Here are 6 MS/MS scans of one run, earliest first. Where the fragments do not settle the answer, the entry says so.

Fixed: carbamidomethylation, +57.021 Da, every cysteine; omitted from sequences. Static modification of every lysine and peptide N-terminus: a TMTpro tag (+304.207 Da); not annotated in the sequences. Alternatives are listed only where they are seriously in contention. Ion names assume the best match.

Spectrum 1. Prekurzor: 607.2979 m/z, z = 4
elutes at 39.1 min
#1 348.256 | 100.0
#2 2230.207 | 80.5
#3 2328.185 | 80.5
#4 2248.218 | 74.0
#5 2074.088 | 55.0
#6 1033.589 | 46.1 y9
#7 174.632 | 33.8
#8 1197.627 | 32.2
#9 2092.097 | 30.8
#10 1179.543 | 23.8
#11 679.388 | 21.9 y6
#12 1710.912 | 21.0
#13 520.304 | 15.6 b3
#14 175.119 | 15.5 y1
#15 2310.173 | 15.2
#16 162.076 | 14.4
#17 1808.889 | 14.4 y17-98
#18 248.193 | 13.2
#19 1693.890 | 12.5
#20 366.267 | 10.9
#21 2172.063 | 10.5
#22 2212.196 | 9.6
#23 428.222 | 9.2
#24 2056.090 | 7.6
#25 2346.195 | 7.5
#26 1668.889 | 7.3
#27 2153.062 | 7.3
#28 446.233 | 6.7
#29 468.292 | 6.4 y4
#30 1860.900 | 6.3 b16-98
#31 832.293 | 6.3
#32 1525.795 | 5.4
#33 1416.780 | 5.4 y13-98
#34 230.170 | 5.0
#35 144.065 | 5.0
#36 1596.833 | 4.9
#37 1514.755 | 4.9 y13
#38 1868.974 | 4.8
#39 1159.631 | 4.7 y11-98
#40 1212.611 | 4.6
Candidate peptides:
1. GGTPAGS[Phospho]TRGS[Phospho]PTRPNPPVR (prob. 80%)
2. GGTPAGST[Phospho]RGS[Phospho]PTRPNPPVR (prob. 10%)
3. anything else (prob. 10%)
The site of the modification is ambiguous.
From protein: Dihydropyrimidinase-related protein 3 (Dpysl3, Q62952) | Observed mass: 2425.162 Da

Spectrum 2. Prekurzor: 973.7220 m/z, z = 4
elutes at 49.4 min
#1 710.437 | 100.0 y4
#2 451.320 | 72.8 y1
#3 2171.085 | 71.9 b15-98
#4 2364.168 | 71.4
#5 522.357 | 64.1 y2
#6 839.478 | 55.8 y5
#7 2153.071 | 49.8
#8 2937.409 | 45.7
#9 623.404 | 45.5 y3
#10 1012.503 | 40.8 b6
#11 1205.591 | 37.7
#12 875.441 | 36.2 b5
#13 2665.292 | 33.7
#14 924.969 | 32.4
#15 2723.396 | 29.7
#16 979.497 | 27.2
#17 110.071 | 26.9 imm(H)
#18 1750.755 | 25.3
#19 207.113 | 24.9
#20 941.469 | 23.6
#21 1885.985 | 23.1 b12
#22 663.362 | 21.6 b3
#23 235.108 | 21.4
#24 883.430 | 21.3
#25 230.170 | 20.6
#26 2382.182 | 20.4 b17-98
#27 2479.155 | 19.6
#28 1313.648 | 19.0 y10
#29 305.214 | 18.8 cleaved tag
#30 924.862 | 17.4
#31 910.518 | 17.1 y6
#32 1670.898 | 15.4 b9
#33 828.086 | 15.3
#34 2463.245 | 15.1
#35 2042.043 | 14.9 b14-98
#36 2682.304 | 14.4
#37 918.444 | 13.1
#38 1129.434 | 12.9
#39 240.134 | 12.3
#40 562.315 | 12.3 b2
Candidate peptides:
1. QETPDHPKEGASS[Phospho]SEPNVSDSNAESTAK (prob. 45%)
2. QETPDHPKEGASSS[Phospho]EPNVSDSNAESTAK (prob. 35%)
3. QETPDHPKEGAS[Phospho]SSEPNVSDSNAESTAK (prob. 15%)
The site of the modification is ambiguous.
From protein: Diacylglycerol kinase gamma (Dgkg, P49620) | Observed mass: 3890.859 Da

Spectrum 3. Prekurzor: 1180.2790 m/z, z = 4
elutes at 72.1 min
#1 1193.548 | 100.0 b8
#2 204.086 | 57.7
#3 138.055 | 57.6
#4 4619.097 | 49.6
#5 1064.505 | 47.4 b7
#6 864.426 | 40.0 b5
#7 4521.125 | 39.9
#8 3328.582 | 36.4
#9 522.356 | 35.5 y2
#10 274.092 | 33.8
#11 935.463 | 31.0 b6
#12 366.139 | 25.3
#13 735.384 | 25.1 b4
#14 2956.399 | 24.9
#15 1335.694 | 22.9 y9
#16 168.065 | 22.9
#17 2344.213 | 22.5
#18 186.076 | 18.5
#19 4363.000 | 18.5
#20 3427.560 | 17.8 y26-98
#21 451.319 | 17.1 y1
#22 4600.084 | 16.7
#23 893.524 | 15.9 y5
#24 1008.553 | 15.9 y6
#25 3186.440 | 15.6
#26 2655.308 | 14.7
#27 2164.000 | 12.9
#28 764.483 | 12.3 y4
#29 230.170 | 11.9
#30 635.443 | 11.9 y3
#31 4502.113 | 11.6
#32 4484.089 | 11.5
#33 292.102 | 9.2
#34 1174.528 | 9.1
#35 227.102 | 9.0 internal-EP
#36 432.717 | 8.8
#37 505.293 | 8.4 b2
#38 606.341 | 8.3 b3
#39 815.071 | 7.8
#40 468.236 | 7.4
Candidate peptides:
1. AETEEAEEPEEDGEDNVS[Phospho]GSASKHS[Phospho]PTEDEEIAK (prob. 25%)
2. AETEEAEEPEEDGEDNVSGSAS[Phospho]KHS[Phospho]PTEDEEIAK (prob. 25%)
3. AETEEAEEPEEDGEDNVSGS[Phospho]ASKHS[Phospho]PTEDEEIAK (prob. 25%)
4. anything else (prob. 25%)
The site of the modification is ambiguous.
Observed mass: 4717.087 Da

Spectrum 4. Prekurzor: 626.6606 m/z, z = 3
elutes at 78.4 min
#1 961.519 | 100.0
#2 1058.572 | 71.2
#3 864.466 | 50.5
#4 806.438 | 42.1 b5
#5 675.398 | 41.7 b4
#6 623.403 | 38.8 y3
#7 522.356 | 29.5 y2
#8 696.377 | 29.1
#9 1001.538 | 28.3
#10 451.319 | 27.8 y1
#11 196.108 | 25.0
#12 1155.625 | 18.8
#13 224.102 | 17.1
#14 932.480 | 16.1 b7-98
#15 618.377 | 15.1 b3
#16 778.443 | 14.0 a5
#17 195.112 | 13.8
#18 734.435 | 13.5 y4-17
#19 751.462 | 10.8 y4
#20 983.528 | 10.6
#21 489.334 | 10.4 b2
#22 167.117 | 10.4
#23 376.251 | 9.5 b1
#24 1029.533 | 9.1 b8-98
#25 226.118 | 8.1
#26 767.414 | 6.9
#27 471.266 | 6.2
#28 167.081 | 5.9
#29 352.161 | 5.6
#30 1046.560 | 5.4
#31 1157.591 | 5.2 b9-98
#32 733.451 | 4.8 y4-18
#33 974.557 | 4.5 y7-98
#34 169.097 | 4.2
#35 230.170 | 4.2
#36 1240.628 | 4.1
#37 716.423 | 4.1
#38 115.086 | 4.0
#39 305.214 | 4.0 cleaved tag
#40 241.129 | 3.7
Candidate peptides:
1. ALEGMGS[Phospho]PQTAK (prob. 99%)
From protein: Clustered mitochondria protein homolog (Cluh, A0A0U1RRV5) | Observed mass: 1876.960 Da

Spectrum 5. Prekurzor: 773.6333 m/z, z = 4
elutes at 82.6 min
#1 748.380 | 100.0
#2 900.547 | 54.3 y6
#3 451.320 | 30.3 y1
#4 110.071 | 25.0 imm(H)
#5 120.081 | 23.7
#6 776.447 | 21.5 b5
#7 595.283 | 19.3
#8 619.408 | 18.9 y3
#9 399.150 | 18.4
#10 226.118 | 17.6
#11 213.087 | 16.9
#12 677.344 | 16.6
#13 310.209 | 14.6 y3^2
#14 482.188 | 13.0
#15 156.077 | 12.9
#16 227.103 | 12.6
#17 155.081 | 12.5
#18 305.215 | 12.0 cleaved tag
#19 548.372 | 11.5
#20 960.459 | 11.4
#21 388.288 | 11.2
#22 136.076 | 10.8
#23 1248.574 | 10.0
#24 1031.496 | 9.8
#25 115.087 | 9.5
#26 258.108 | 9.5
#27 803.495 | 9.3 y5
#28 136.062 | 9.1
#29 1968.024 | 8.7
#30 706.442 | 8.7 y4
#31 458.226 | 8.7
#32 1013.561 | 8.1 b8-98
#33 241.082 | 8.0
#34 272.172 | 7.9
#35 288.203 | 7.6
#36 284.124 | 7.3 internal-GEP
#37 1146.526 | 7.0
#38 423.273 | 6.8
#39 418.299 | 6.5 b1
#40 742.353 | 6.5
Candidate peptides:
1. LATGEPAS[Phospho]PHDSLGHS[Phospho]GLPPSPAK (prob. 50%)
2. LATGEPAS[Phospho]PHDS[Phospho]LGHSGLPPSPAK (prob. 30%)
3. LATGEPASPHDS[Phospho]LGHS[Phospho]GLPPSPAK (prob. 5%)
The site of the modification is ambiguous.
From protein: Voltage-dependent P/Q-type calcium channel subunit alpha-1A (Cacna1a, P54282) | Observed mass: 3090.504 Da

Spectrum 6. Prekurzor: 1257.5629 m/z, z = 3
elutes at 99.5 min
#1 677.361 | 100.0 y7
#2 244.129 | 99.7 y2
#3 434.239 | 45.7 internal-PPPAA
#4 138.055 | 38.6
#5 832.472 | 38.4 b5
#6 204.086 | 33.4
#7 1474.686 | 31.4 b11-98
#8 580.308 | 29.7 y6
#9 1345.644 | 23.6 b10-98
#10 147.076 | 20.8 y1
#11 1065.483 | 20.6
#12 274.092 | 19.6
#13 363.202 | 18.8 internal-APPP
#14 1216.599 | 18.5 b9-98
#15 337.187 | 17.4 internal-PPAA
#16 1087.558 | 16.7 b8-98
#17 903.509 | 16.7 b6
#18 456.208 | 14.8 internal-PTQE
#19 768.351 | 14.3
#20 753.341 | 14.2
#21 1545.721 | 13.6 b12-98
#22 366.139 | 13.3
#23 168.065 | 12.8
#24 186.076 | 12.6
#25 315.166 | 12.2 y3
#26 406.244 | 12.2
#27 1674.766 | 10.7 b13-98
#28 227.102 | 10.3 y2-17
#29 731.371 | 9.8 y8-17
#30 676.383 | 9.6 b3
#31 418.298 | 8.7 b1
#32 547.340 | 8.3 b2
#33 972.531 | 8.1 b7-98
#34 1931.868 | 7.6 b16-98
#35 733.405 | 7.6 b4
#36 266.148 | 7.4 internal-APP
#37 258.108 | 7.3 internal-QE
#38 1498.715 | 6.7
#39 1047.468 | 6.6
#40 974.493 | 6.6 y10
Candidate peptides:
1. LEEGVAS[Phospho]DEEEAEGAEPGSAPTQEPEAPPPAAPQ (prob. 99%)
From protein: Myosin heavy chain 14 (Myh14, A0A8I6A9A3) | Observed mass: 3769.667 Da

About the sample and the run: The sample under study is from Rattus norvegicus. The sample: material: hippocampus; time: young adult (8 weeks old at start); extract: phosphopeptide enrichment; tmt mix: ethanol gavage and water gavage rats; fraction: 3. The proteins had been digested by trypsin. Tandem mass spectra were obtained on Q Exactive HF.